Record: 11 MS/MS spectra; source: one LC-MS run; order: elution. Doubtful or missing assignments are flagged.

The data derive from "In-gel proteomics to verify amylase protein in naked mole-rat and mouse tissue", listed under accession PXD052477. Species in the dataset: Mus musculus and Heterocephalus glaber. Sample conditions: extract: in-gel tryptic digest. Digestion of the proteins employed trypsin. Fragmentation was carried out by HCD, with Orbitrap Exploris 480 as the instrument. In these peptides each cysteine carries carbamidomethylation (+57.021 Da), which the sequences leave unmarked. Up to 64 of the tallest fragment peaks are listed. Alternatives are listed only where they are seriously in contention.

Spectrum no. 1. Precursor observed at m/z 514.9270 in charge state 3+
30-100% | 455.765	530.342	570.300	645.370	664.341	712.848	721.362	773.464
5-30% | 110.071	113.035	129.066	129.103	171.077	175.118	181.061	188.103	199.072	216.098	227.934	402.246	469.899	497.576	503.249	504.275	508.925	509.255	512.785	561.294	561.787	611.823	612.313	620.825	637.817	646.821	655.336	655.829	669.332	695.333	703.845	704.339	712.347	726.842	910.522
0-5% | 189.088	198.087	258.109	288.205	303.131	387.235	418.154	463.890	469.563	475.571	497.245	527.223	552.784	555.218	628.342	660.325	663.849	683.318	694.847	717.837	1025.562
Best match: TNSTN[+0.9840]NHKDKNLR
Chance of being right: 70%
Other possibilities: TNSTNN[+0.9840]HKDKNLR (30%)
Annotated peaks (first sequence): 664.34 (y11 2+), 455.77 (y7 2+), 712.85 (y12-NH3 2+), 645.37 (y5), 721.36 (y12 2+), 773.46 (y6), 530.34 (y4), 570.30 (y9 2+), 620.83 (y10 2+), 655.34 (y11-H2O 2+), 655.83 (y11-NH3 2+), 216.10 (b2), 910.52 (y7), 110.07 (immonium H), 175.12 (y1), 171.08 (internal ST-H2O), 512.79 (y8 2+), 509.26 (parent-NH3 3+), 561.79 (y9-NH3 2+), 199.07 (b2-NH3), 402.25 (y3), 611.82 (y10-H2O 2+), 561.29 (y9-H2O 2+), 188.10 (a2), 612.31 (y10-NH3 2+), 504.28 (y8-NH3 2+), 508.93 (parent-H2O 3+), 189.09 (internal ST), 198.09 (b2-H2O), 387.24 (y6 2+), 628.34 (y5-NH3), 303.13 (b3), 288.21 (y2)

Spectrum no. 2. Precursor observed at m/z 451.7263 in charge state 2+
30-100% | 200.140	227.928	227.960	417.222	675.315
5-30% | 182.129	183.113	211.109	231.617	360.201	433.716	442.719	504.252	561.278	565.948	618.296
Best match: QVGGGSGGAGR
Chance of being right: 99%
Other possibilities: none in contention
Bond coverage: 6 of 10
Specificity: one end was not made by the enzyme
Order not fixed by the main ion series: Q1-V2, G8-R11
Annotated peaks: 675.32 (y9), 200.14 (a2), 417.22 (y5), 442.72 (parent-H2O 2+), 504.25 (y6), 561.28 (y7), 618.30 (y8), 360.20 (y4), 211.11 (b2-NH3)

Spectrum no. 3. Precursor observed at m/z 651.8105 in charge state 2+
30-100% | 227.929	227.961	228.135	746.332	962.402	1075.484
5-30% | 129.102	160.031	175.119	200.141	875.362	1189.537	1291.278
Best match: INISEGNCPE[+14.0157]R
Chance of being right: 85%
Other possibilities: something else (15%)
Bond coverage: 6 of 10
Order not fixed by the main ion series: G6-E10
Annotated peaks: 962.40 (y8), 228.14 (b2), 746.33 (y6), 1075.48 (y9), 875.36 (y7), 200.14 (a2), 175.12 (y1), 1189.54 (y10)

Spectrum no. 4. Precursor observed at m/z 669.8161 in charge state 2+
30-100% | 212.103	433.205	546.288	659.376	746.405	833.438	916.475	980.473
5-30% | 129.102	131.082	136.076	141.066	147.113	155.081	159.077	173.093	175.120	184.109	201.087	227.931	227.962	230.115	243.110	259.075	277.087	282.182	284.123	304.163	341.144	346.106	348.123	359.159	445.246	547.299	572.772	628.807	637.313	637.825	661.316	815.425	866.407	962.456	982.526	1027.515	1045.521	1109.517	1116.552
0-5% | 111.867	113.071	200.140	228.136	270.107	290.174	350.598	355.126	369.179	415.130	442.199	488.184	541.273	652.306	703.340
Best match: GTAEM[+15.9949]SSILEER
Chance of being right: 99%
Other possibilities: none in contention
Bond coverage: 10 of 11
Specificity: one end was not made by the enzyme
Order not fixed by the main ion series: G1-T2
Annotated peaks: 833.44 (y7), 746.41 (y6), 546.29 (y4), 980.47 (y8), 916.48 (y8-CH4SO), 433.21 (y3), 659.38 (y5), 212.10 (b3-H2O), 304.16 (y2), 1045.52 (y9-CH4SO), 1109.52 (y9), 815.43 (y7-H2O), 175.12 (y1), 201.09 (internal AE), 141.07 (b2-H2O), 159.08 (b2), 173.09 (internal TA), 1116.55 (y10-CH4SO), 962.46 (y8-H2O), 341.14 (b4-H2O), 277.09 (internal EM[+15.9949]), 348.12 (internal AEM[+15.9949]), 155.08 (internal TA-H2O), 359.16 (b4), 259.08 (internal EM[+15.9949]-H2O), 230.12 (b3), 131.08 (a2), 488.18 (b5-H2O)

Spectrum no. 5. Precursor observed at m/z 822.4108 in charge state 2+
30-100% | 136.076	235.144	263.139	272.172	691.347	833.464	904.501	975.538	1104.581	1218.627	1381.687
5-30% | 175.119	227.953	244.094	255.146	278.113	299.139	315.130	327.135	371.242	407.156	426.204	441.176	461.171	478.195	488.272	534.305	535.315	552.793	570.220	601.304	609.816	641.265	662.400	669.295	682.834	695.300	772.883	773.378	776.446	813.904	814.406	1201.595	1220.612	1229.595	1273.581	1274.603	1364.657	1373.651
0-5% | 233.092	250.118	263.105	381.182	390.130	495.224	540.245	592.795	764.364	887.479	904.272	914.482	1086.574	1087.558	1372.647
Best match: VYYNEAAGNKYVPR
Chance of being right: 99%
Other possibilities: none in contention
Bond coverage: 13 of 13
Specificity: one end was not made by the enzyme
Order not fixed by the main ion series: none
Annotated peaks: 975.54 (y9), 904.50 (y8), 136.08 (immonium Y), 235.14 (a2), 833.46 (y7), 1218.63 (y11), 272.17 (y2), 263.14 (b2), 1104.58 (y10), 691.35 (y12 2+), 1381.69 (y12), 534.31 (y4), 609.82 (y11 2+), 371.24 (y3), 773.38 (y13 2+ iso1), 407.16 (internal YNE), 278.11 (internal YN), 772.88 (y13 2+), 244.09 (internal NE), 1201.60 (y11-NH3), 776.45 (y6), 315.13 (internal NEA), 299.14 (internal YY-CO), 662.40 (y5), 570.22 (internal YYNE), 1364.66 (y12-NH3), 426.20 (b3), 814.41 (parent-NH3 2+ iso1), 175.12 (y1), 669.30 (b5), 552.79 (y10 2+), 682.83 (y12-NH3 2+), 327.14 (internal YY), 478.20 (internal YNEA), 601.30 (y11-NH3 2+), 255.15 (y2-NH3), 488.27 (y9 2+), 441.18 (internal YYN), 813.90 (parent-NH3 2+), 1373.65 (b12 iso1), 1273.58 (b11), 1086.57 (y10-H2O), 764.36 (y13-NH3 2+), 1372.65 (b12), 887.48 (y8-NH3), 1087.56 (y10-NH3), 540.25 (b4), 250.12 (internal YN-CO)

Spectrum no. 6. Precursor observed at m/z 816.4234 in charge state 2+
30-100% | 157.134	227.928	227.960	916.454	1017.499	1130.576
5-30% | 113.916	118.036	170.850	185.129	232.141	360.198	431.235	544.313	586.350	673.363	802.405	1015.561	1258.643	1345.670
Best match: ALTSQLTNEELAQGR isolated at M+1
Chance of being right: 99%
Other possibilities: none in contention
Bond coverage: 12 of 14
Order not fixed by the main ion series: A1-L2, G14-R15
Annotated peaks: 1017.50 (y9), 1130.58 (y10), 916.45 (y8), 157.13 (a2), 431.24 (y4), 802.41 (y7), 673.36 (y6), 232.14 (y2), 360.20 (y3), 544.31 (y5), 1258.64 (y11), 1345.67 (y12), 185.13 (b2)

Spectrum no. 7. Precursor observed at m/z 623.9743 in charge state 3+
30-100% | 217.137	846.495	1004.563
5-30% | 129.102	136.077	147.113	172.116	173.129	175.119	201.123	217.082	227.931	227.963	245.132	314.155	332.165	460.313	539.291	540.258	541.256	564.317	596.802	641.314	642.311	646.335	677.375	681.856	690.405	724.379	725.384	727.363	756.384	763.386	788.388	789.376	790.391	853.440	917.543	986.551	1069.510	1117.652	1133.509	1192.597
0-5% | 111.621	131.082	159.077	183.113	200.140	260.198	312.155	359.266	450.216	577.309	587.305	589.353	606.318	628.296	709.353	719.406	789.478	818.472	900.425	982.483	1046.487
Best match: ADGTYAVDMQVLRN[+0.9840]STK
Chance of being right: 85%
Other possibilities: something else (15%)
Bond coverage: 10 of 16
Order not fixed by the main ion series: A1-T4, M9-Q10, N14-T16
Annotated peaks: 129.10 (y1-H2O), 681.86 (y12 2+), 646.34 (y11 2+), 1192.60 (y10), 596.80 (y10 2+), 763.39 (y13 2+), 147.11 (y1), 136.08 (immonium Y), 539.29 (y9 2+), 818.47 (y7), 159.08 (a2), 719.41 (y6), 450.22 (y4), 606.32 (y5)

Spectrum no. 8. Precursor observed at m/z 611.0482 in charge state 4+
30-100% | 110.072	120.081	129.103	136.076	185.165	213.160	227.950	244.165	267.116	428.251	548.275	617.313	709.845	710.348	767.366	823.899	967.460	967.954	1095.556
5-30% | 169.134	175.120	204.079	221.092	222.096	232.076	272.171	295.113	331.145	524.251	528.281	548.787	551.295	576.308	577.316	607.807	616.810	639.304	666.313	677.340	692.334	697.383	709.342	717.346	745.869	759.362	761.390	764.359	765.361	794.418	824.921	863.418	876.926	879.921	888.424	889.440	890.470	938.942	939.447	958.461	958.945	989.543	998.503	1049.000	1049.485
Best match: VLMYGTELDADHPGFKDNVYR isolated at M+1
Chance of being right: 99%
Other possibilities: none in contention
Bond coverage: 15 of 20
Order not fixed by the main ion series: V1-L2, A10-D11, G14-F15, N18-Y20
Annotated peaks: 1095.56 (y9), 185.17 (a2), 267.12 (internal MY-CO), 136.08 (immonium Y), 967.95 (y17 2+ iso1), 213.16 (b2), 120.08 (immonium F), 823.90 (y14 2+), 767.37 (y13 2+), 548.28 (y9 2+), 967.46 (y17 2+), 110.07 (immonium H), 710.35 (y12 2+ iso1), 617.31 (y10 2+ iso1), 709.85 (y12 2+), 888.42 (y15 2+), 551.30 (y4), 175.12 (y1), 616.81 (y10 2+), 998.50 (y8), 939.45 (y16 2+ iso1), 1049.00 (y18 2+), 958.95 (y17-NH3 2+), 889.44 (b8-H2O), 879.92 (y15-NH3 2+), 938.94 (y16 2+), 794.42 (y6), 221.09 (internal YG), 666.31 (y5), 958.46 (y17-H2O 2+), 295.11 (internal MY), 607.81 (y10-H2O 2+)

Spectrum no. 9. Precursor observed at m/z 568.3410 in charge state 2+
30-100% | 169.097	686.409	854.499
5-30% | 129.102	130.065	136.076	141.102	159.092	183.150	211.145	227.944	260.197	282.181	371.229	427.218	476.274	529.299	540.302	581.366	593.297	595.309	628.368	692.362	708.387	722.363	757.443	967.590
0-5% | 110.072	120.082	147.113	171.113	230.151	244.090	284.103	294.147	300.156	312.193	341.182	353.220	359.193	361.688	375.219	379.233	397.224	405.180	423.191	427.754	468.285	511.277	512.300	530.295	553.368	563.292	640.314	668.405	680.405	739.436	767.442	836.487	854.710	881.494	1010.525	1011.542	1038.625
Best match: PAIPAPLTDLK
Chance of being right: 99%
Other possibilities: none in contention
Bond coverage: 9 of 10
Order not fixed by the main ion series: P6-L7
Annotated peaks: 169.10 (b2), 854.50 (y8), 686.41 (y6), 141.10 (a2), 282.18 (b3), 427.22 (internal PLTD), 129.10 (y1-H2O), 595.31 (internal PAPLTD), 757.44 (y7), 476.27 (y4), 211.15 (internal IP), 183.15 (internal IP-CO), 967.59 (y9), 260.20 (y2), 540.30 (internal PLTDL), 379.23 (b4), 147.11 (y1), 427.75 (y8 2+), 668.41 (y6-H2O), 353.22 (internal AIPA), 312.19 (internal PLT), 836.49 (y8-H2O), 1038.63 (y10), 375.22 (y3), 739.44 (y7-H2O)

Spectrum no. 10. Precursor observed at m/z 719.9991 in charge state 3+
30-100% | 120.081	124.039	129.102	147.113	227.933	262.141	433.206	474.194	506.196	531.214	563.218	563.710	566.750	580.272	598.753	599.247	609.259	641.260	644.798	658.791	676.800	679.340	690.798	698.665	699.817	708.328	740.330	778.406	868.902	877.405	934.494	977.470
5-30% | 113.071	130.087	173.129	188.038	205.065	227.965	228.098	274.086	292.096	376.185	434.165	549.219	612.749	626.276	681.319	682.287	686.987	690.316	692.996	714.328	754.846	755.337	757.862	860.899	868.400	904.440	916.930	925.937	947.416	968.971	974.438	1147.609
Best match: GM[+15.9949]SLNLEPDNVGVVVFGNDK, carrying a calcium ion in place of two protons (+37.947 Da) at an undetermined site
Chance of being right: 90%
Other possibilities: none in contention
Annotated peaks: 580.27 (y5), 698.67 (parent-CH4SO 3+), 690.80 (y13-NH3 2+), 679.34 (y6), 934.49 (y9), 433.21 (y4), 778.41 (y7), 147.11 (y1), 877.41 (y16 2+), 129.10 (y1-H2O), 262.14 (y2), 868.90 (y16-NH3 2+), 977.47 (y18 2+), 120.08 (immonium F), 130.09 (y1-NH3), 714.33 (parent-NH3 3+), 292.10 (b3), 376.19 (y3), 754.85 (y14-H2O 2+), 274.09 (b3-H2O), 205.07 (b2), 228.10 (b3-CH4SO), 755.34 (y14-NH3 2+), 1147.61 (y11), 868.40 (y16-H2O 2+), 690.32 (y13-H2O 2+), 434.17 (internal FGND)

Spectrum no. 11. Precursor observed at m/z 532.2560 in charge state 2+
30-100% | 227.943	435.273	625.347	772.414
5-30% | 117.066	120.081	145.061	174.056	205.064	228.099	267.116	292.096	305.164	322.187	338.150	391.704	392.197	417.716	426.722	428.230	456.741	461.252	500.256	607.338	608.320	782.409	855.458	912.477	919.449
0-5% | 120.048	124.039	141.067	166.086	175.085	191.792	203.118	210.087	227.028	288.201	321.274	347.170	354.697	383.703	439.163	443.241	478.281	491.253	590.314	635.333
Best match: SGM[+15.9949]FW[+3.9949]LRF
Chance of being right: 90%
Other possibilities: none in contention
Bond coverage: 6 of 7
Order not fixed by the main ion series: S1-G2
Annotated peaks: 772.41 (y5), 625.35 (y4), 435.27 (y3), 608.32 (y4-NH3), 322.19 (y2), 292.10 (b3), 500.26 (parent-CH4SO 2+), 855.46 (y6-CH4SO), 607.34 (y4-H2O), 145.06 (b2), 120.08 (immonium F), 228.10 (b3-CH4SO), 205.06 (internal GM[+15.9949]), 305.16 (y2-NH3), 117.07 (a2), 919.45 (y6), 338.15 (internal FW[+3.9949]), 912.48 (y7-CH4SO), 166.09 (y1), 439.16 (b4)